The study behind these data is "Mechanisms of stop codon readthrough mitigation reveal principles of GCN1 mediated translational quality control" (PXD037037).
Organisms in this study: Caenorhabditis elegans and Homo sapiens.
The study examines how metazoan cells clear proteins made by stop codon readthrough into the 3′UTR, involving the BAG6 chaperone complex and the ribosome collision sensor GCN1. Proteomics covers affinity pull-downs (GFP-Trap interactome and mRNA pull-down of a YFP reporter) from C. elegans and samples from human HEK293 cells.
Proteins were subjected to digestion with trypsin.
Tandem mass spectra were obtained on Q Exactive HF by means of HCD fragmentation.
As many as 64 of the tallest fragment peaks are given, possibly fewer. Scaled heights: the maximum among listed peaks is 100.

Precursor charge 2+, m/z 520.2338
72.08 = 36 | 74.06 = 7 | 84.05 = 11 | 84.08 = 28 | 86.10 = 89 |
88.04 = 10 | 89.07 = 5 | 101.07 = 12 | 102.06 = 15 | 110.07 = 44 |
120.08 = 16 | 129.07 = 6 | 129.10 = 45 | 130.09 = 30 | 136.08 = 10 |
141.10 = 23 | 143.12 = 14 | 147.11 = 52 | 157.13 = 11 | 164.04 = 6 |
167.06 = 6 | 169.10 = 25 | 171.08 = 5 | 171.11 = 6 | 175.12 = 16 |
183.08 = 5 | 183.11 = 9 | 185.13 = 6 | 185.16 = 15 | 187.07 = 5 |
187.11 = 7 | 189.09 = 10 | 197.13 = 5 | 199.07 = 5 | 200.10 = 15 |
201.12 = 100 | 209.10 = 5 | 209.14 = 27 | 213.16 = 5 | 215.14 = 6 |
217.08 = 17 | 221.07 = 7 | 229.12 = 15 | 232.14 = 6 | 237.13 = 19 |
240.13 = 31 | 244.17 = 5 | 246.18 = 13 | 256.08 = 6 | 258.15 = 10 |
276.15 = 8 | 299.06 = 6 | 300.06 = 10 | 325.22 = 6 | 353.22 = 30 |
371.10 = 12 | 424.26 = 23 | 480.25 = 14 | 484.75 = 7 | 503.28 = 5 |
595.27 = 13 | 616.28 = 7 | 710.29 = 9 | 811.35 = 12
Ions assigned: a2 201.12; imm. L/I 86.10; y1 147.11; y1-H2O 129.10; y1-NH3 130.09; imm. K-NH3 84.08; imm. F 120.08; b2 229.12; imm. E 102.06; y4 480.25; y5 595.27; y7 811.35; imm. E-H2O 84.05; y2-H2O 258.15; a1 88.04; y6 710.29; y2 276.15; imm. T 74.06
ID: DLTDN(deam)GFEK (0.99)
Mods: deamidation on N5; Monoisotopic mass: 1038.4506 Da; Precursor error: +2.4 ppm; Matched intensity: 47%; Cleavages seen: 6 of 8; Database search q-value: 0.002; From protein: GyrI-like small molecule binding domain-containing protein (CELE_T24H7.9, Q7JPE4); Residues: 118-126; Precursor neutral mass: 1038.453 Da; Stretches of unproven order: D1-L2, G6-F7